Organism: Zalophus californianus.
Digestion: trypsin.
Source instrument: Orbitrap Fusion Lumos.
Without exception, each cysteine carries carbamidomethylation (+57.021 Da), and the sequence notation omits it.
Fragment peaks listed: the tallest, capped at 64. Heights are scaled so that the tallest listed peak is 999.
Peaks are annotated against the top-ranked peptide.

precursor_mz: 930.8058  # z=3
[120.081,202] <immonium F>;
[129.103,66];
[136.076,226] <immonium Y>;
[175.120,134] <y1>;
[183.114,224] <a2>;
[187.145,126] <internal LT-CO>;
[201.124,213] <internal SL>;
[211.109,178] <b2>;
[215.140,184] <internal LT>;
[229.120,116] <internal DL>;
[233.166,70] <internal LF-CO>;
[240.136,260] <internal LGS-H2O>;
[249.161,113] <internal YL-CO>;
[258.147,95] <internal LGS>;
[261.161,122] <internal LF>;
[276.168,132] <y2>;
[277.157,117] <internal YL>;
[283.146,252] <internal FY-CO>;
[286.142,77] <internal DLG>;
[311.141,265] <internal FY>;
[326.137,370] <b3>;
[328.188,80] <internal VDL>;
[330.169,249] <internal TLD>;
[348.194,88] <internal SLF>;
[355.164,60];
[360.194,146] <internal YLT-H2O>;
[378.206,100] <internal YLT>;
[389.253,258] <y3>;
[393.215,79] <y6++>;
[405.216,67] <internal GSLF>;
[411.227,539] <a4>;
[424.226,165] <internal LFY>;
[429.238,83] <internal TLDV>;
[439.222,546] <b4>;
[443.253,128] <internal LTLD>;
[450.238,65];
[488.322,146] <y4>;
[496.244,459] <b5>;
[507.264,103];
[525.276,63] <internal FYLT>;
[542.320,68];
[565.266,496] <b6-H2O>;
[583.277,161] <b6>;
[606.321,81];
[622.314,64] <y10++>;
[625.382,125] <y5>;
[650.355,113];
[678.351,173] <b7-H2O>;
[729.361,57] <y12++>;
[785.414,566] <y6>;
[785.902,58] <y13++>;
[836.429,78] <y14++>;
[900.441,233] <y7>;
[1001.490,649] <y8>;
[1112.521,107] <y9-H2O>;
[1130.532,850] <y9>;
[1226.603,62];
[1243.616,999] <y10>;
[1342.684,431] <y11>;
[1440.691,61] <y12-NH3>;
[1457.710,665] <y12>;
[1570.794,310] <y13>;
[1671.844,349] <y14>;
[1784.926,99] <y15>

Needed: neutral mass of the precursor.
2789.396 Da. Working: subtract the proton mass 1.00728 from the m/z, then multiply by 3.

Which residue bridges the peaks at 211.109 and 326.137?
Observed 115.028, residue mass 115.027, matched to aspartate (D).

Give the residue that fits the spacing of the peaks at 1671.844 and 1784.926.
The interval measures 113.082 and matches leucine or isoleucine (L/I), residue mass 113.084.

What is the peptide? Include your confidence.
{"(pyro)-QVDLGSLFYLTLDVLETDCHVLTR": 0.99}

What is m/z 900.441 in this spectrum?
The ion y7 gives the peak at m/z 900.441; it corresponds to the last 7 residues (DCHVLTR), charge 1+.